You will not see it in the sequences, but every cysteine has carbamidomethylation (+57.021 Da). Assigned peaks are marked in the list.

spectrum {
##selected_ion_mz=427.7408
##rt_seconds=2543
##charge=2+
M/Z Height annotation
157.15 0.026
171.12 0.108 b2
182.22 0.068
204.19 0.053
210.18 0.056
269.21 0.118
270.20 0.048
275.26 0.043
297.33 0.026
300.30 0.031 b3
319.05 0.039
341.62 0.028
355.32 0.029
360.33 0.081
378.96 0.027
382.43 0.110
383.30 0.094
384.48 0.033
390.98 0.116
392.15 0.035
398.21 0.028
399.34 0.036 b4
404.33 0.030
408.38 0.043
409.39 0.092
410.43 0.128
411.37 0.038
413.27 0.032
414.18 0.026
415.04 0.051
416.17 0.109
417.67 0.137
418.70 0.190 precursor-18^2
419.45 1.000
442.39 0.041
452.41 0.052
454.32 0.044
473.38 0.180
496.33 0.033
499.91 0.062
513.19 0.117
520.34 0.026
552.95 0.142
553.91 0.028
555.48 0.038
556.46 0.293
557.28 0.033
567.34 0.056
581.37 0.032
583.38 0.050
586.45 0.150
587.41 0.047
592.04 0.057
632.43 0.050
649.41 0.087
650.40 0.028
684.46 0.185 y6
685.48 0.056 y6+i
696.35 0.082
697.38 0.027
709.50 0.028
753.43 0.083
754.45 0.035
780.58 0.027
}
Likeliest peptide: VAEVHTAK (50%) / RLQDHGK isolated at M+1 (20%) / other (30%)
Another sequence also explains some of the peaks.
Precursor neutral mass: 853.467 Da

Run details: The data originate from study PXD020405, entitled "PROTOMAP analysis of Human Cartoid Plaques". The sample comes from Homo sapiens. 100 µg protein extract separated on 10% SDS-PAGE; each lane cut into 22 bands, in-gel trypsin digestion; label-free LC-MS/MS on LTQ or LTQ Orbitrap Velos. The sample: material: carotid atherosclerotic plaque tissue; clinical group: carotid atherosclerosis; method: SDS-PAGE in-gel tryptic digest, label-free LC-MS/MS; fraction: gel band 4. The digestion used trypsin. The fragmentation method was CID. Fragment masses are of low resolution, good to about 0.5 m/z.